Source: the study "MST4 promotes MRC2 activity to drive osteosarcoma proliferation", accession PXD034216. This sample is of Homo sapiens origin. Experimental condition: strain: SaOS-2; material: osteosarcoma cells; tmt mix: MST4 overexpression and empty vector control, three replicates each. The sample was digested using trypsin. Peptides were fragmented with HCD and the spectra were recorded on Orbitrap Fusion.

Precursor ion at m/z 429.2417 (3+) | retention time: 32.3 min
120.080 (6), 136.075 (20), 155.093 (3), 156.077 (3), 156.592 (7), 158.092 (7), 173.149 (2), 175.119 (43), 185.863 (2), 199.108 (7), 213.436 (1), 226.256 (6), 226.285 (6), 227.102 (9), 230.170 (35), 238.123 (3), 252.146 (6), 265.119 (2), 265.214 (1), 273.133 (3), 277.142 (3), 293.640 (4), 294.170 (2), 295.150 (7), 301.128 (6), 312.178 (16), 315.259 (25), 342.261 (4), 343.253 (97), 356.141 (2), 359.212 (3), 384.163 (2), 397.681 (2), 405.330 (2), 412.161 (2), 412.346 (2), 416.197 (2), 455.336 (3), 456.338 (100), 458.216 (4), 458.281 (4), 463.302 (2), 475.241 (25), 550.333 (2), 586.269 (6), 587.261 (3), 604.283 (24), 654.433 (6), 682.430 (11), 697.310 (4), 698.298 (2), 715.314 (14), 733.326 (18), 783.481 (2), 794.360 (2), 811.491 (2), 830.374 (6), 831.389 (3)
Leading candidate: (+229.16)-LLPEEYHR
Confidence: 99%
Formula: C56[13C]4H93N14[15N]O16
Precursor error: +0.3 ppm
Protein: RRP12-like protein (RRP12, Q5JTH9)
Location: 1023-1030
Taxon: Homo sapiens
Interpreted peaks: 136.075 = immonium Y, 156.592 = y2++, 158.092 = y1-NH3+, 175.119 = y1+, 199.108 = int PE-CO, 227.102 = int PE, 230.170 = intact tag, 238.123 = y3++, 273.133 = int YH-CO, 293.640 = y4-H2O++, 295.150 = y2-NH3+, 301.128 = int YH, 312.178 = y2+, 315.259 = a1+, 343.253 = b1+, 356.141 = int PEE, 456.338 = b2+, 458.216 = y3-NH3+, 475.241 = y3+, 586.269 = y4-H2O+, 587.261 = y4-NH3+, 604.283 = y4+, 654.433 = a4+, 682.430 = b4+, 715.314 = y5-H2O+, 733.326 = y5+, 830.374 = y6+